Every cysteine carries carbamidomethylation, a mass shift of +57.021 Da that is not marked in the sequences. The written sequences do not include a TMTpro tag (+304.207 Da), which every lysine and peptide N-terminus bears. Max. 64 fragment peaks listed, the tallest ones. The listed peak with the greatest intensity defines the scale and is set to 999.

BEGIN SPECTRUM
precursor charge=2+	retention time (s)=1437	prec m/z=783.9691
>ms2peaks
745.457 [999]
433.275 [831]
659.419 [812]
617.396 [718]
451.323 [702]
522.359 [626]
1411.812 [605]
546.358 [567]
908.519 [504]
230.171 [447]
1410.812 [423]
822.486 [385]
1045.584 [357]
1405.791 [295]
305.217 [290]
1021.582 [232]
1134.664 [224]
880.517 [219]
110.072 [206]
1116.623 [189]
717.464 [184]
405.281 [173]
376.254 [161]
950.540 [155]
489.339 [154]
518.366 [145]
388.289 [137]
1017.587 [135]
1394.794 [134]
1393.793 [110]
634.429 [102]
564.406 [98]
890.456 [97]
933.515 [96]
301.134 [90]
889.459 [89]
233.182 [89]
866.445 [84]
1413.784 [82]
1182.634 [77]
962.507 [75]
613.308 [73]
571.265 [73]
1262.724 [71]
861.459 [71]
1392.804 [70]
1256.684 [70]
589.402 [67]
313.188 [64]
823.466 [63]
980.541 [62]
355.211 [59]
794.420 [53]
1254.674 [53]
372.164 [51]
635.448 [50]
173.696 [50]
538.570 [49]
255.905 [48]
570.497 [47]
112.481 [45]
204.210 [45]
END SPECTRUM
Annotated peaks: immonium H at 110.072; intact tag at 305.217; internal-LAQ at 313.188; a1 at 405.281; b1 at 433.275; y1 at 451.323; a2 at 518.366; y2 at 522.359; b2 at 546.358; a3 at 589.402; b3 at 617.396; y3 at 659.419; a4 at 717.464; b4 at 745.457; y4 at 822.486; b5 at 908.519; y5-NH3 at 933.515; y5 at 950.540; a6 at 1017.587; y6 at 1021.582; b6 at 1045.584; b7 at 1116.623; y7 at 1134.664
Assignment: QLAQYHAK (99%)
Modified residues: only the fixed ones
Elemental formula: C59[13C]14H117N15[15N]4O18
Share of listed intensity explained: 65%
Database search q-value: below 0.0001
Protein match: 26S proteasome non-ATPase regulatory subunit 2 (Psmd2, Q8VDM4)
Taxon: Mus musculus
Precursor neutral mass: 1565.924 Da

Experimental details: Origin (species): Mus musculus. Conditions of this sample: material: medial prefrontal cortex. Proteins were subjected to digestion with trypsin. These spectra were measured on Orbitrap Fusion Lumos.